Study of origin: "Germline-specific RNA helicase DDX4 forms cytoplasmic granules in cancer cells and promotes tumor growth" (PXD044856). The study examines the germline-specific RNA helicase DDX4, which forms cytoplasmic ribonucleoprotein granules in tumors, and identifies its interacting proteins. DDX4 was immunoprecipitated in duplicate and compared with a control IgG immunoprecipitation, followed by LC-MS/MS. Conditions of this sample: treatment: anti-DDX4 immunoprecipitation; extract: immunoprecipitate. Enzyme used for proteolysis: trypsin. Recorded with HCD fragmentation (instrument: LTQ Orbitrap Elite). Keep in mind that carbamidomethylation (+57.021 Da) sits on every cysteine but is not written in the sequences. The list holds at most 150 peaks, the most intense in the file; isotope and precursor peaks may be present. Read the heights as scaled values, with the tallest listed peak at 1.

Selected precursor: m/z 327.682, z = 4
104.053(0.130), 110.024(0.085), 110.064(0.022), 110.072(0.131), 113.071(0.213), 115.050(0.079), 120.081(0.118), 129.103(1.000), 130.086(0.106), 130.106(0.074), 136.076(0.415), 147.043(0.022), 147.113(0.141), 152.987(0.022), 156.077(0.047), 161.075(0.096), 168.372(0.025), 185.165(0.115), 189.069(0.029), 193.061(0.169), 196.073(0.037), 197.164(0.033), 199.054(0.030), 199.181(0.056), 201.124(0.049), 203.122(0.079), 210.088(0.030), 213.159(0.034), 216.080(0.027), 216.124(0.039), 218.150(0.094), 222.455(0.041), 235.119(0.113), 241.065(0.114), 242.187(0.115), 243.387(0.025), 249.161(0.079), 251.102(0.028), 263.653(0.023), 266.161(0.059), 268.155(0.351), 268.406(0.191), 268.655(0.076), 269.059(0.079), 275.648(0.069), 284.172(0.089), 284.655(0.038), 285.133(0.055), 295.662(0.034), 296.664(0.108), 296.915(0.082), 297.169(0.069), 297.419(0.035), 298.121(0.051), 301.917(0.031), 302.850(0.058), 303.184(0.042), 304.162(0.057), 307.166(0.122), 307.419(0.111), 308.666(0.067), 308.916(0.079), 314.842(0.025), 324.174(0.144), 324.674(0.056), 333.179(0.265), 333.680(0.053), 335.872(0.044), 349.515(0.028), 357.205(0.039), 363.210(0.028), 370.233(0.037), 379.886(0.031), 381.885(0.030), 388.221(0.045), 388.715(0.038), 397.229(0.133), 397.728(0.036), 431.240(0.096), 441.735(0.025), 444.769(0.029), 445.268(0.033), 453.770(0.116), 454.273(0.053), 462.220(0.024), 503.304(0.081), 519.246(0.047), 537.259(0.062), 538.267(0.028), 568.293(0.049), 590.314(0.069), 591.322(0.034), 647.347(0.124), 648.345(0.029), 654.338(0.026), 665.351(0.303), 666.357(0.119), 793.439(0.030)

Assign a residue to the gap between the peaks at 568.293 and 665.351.
It works out to 97.058, which fits proline (P) (residue mass 97.053).

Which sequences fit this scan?
NGMVLKPHFHK
Assignment confidence: 99%
Alternative assignments: none

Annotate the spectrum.
129.10 y1-H2O, 665.35 y5, 333.18 y5^2+, 147.11 y1, 397.23 y6^2+, 110.07 immonium H, 104.05 immonium M, 666.36 y5 isotope, 120.08 immonium F, 453.77 y7^2+, 130.09 y1-NH3, 431.24 y3, 284.17 y2, 503.30 y8^2+, 130.11 y1-H2O isotope, 266.16 y2-H2O, 302.85 y7^3+, 333.68 y5^2+ isotope, 454.27 y7^2+ isotope, 568.29 y4, 519.25 PHFH internal, 335.87 y8^3+, 303.18 y7^3+ isotope, 222.46 y5^3+, 216.12 y3^2+, 284.66 y4^2+, 388.72 y6-NH3^2+, 397.73 y6^2+ isotope, 793.44 y6

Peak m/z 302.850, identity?
The peak at m/z 302.850 is the ion y7^3+, which here means the last 7 residues (LKPHFHK), charge 3+.

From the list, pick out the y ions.
y1, y2, y3, y4, y5, y6, y7 and y8.

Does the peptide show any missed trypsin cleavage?
None.

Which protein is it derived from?
Large ribosomal subunit protein eL13 (RPL13, P26373), residues 6 to 16.